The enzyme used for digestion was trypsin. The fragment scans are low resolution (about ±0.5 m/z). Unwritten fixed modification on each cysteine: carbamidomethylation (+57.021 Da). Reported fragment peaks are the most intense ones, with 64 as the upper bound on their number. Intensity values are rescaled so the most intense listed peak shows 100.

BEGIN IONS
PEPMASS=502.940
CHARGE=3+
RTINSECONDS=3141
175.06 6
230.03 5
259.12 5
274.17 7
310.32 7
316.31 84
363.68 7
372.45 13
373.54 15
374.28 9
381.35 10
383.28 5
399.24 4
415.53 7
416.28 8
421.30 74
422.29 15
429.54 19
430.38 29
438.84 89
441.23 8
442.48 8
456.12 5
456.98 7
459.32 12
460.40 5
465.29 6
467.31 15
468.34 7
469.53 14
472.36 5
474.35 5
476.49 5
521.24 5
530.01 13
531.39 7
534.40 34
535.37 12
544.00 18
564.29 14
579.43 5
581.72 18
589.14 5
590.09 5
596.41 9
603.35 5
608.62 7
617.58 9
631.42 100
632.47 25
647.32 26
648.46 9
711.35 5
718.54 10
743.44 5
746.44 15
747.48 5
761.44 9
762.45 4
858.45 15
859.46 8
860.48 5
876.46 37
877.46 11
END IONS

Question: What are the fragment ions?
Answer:
y1	175.06
y2	274.17
y3	421.30
y4	534.40
y5	631.42
y5^2	316.31
y6	746.44
b3	399.24
b5	647.32
b6	761.44
b7	876.46
b7^2	438.84
b9^2	544.00
b10^2	617.58
b6-18	743.44
b6-18^2	372.45
b7-18	858.45
a4	472.36
b6^2 or b3-18	381.35
y3+i	422.29
y4+i	535.37
y5+i	632.47
b5+i	648.46
y6+i	747.48
b6+i	762.45
b7+i	877.46

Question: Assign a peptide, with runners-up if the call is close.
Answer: LRETFNDPLFVR (confidence 99%)